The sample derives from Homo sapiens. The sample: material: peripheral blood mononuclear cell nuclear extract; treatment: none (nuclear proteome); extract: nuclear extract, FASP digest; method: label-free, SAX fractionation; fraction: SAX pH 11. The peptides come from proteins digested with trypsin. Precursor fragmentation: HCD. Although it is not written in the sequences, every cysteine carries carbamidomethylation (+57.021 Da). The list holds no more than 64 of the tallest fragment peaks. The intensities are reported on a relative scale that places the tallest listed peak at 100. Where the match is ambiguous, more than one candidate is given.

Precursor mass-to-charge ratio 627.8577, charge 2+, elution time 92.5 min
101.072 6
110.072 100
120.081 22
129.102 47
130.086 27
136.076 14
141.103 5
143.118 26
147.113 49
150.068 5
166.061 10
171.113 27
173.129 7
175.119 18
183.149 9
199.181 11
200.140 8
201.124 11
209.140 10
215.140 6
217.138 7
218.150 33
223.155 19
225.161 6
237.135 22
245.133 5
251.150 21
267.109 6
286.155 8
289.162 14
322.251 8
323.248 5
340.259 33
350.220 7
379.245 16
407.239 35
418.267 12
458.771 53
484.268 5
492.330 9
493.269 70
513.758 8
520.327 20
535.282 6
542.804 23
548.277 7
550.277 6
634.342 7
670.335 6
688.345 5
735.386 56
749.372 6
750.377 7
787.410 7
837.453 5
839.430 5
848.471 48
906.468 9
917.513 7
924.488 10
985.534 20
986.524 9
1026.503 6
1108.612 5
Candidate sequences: {"GIVHITSESLAK": "99%"}
Mods: none
Theoretical neutral mass: 1253.6980 Da
Precursor mass error: +2.3 ppm
Protein match: Zinc fingers and homeoboxes protein 2 (ZHX2, Q9Y6X8)
Order not fixed by the main ion series: G1-I2, S7-E8
Labelled peaks: 147.113 y1, 218.150 y2, 418.267 y4, 634.342 y6, 735.386 y7, 848.471 y8, 985.534 y9, 493.269 y9^2, 542.804 y10^2, 171.113 b2, 407.239 b4, 520.327 b5, 837.453 b8, 924.488 b9, 1108.612 b11, 129.102 y1-H2O, 130.086 y1-NH3, 200.140 y2-H2O, 201.124 y2-NH3, 484.268 y9-H2O^2, 906.468 b9-H2O, 143.118 a2, 379.245 a4, 492.330 a5, 209.140 int VH-CO, 215.140 int IT, 223.155 int HI-CO, 237.135 int VH, 251.150 int HI, 350.220 int IVH, 110.072 imm(H)